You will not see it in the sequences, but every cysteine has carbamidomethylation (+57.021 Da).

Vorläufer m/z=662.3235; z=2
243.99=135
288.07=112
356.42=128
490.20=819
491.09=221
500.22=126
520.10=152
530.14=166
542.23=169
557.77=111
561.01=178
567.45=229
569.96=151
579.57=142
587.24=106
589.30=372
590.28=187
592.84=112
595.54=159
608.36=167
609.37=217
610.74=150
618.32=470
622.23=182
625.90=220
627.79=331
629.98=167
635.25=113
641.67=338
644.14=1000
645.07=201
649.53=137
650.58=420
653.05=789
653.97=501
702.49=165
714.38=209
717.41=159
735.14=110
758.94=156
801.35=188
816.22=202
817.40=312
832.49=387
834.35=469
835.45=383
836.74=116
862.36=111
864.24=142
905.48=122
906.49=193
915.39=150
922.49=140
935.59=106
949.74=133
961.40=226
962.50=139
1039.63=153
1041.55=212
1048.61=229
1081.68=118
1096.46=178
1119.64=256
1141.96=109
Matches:
  GM(+15.99)ASCVLVSIDR [confident]
Mods: oxidation on M2
Molecular formula: C53H94N16O19S2
Share of listed intensity explained: 30%
Cleavages seen: 7 of 11
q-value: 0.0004
Protein's organism: Ceratopteris richardii
Observed mass: 1322.632 Da
Annotated peaks:
y4: 490.20
y5: 589.30
y6: 702.49
y7: 801.35
y8: 961.40
y9: 1048.61
y10: 1119.64
b6: 622.23
b7: 735.14
b8: 834.35
parent-H2O++: 653.05
y4 isotope: 491.09
y5 isotope: 590.28
y8 isotope: 962.50

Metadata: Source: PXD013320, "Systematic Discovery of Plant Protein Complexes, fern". Taxonomy: Ceratopteris richardii. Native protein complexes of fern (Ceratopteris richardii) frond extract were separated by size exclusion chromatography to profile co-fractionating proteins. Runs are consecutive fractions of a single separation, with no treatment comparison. Conditions of this sample: run type: fraction series; material: frond extract; extract: native extract, size exclusion chromatography. Cleavage enzyme: trypsin. Note that the instrument was Orbitrap Fusion. The fragment scans are low resolution (about ±0.5 m/z).